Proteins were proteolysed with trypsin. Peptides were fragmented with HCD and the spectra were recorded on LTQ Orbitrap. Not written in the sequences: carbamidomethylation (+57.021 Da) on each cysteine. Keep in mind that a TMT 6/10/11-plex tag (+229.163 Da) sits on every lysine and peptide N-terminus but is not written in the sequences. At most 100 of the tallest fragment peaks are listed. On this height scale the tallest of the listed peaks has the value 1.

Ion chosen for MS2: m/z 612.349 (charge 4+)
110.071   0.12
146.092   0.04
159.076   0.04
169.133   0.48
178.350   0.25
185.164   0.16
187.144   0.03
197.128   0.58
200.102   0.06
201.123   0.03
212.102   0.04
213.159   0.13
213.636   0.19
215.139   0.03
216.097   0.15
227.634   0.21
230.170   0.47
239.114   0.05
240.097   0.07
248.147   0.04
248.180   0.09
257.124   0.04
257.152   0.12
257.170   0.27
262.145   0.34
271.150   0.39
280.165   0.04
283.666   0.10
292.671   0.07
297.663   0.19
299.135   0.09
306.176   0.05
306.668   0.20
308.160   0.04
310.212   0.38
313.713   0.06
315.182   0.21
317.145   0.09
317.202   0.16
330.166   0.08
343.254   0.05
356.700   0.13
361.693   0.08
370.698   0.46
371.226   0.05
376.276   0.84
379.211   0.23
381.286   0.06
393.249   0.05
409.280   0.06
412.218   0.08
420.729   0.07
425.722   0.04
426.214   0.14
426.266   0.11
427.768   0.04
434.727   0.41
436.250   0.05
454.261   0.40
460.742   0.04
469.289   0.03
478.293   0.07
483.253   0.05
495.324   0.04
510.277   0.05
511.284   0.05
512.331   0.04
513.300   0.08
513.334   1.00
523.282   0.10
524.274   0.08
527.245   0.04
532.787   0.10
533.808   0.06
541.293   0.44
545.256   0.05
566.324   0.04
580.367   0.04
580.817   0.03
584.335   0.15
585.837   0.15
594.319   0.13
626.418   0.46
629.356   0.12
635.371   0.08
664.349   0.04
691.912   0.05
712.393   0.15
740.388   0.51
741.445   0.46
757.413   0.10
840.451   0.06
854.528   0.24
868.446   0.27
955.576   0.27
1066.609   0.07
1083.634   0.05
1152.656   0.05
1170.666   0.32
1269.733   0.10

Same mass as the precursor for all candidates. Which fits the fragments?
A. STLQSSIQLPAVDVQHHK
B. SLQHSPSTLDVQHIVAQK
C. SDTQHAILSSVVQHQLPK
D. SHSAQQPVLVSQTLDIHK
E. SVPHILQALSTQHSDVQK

Which one? D, SHSAQQPVLVSQTLDIHK. Matched b and y ions: 4 for A, 2 for B, 4 for C, 29 for D and 3 for E.

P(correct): 99%
Assignments: y2 (513.334), y1 (376.276), PV internal (197.128), b5 (740.388), PV-CO internal (169.133), whole tag (230.170), y3 (626.418), b5(2+) (370.698), y4 (741.445), b3 (541.293), b6(2+) (434.727), b2 (454.261), b3(2+) (271.150), PVL internal (310.212), b3-H2O(2+) (262.145), y8 (1170.666), y2(2+) (257.170), y6 (955.576), b6 (868.446), y5 (854.528), b2(2+) (227.634), b4(2+) (306.668), b4-H2O(2+) (297.663), VL-CO internal (185.164), b1 (317.202), SQ internal (216.097), y8(2+) (585.837), a5 (712.393), b6-NH3(2+) (426.214), VL internal (213.159), b4-H2O (594.319), immonium H (110.071), a2 (426.266), b3-H2O (523.282), y9 (1269.733), b8(2+) (532.787), SQT-H2O internal (299.135), SQT internal (317.145), b8-NH3(2+) (524.274), y9(2+) (635.371), a3 (513.300), TLD internal (330.166), b5-H2O(2+) (361.693), y6(2+) (478.293), y7-NH3 (1066.609), PVLV internal (409.280), AQ internal (200.102), y7-NH3(2+) (533.808), y3(2+) (313.713), a6 (840.451), b7(2+) (483.253), y4(2+) (371.226), b2-H2O (436.250), y10(2+) (691.912), y8-H2O (1152.656), y7 (1083.634), b6-H2O(2+) (425.722), SA internal (159.076), y5(2+) (427.768), y2-H2O (495.324), QQ internal (257.124), TL internal (215.139), TL-CO internal (187.144), y6-H2O(2+) (469.289), b9-NH3(2+) (580.817)